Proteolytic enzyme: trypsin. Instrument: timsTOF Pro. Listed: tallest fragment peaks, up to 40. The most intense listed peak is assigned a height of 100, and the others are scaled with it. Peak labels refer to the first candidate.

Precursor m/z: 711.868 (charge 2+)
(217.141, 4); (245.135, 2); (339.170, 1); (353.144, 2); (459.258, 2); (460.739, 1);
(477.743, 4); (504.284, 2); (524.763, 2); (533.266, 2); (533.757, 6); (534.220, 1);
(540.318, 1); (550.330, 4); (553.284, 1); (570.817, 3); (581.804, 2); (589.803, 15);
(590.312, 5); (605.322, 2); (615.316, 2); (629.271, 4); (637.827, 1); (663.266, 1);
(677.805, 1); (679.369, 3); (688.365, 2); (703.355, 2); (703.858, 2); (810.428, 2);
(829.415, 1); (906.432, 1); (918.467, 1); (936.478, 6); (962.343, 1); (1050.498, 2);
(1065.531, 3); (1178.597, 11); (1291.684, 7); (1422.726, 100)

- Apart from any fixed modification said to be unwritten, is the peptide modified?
  No, there is none to report.

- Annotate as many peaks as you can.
  550.330 -> y4; 679.369 -> y5 +E; 936.478 -> y7 +QE; 1065.531 -> y8 +E; 533.266 -> y8^2+; 1178.597 -> y9 +I; 589.803 -> y9^2+; 1291.684 -> y10 +I; 245.135 -> b2 +MI; 615.316 -> b5 +IEQ; 918.467 -> y7-H2O; 637.827 -> y10-NH3^2+; 217.141 -> a2; 703.355 -> precursor-NH3^2+; 1422.726 -> precursor; 534.220 -> internal QEEF; 703.858 -> precursor-NH3^2+ M+1

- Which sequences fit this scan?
  MIIEQEEFQKK - confident

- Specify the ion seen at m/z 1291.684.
  m/z 1291.684, ion y10, the last 10 residues (IIEQEEFQKK), charge 1+.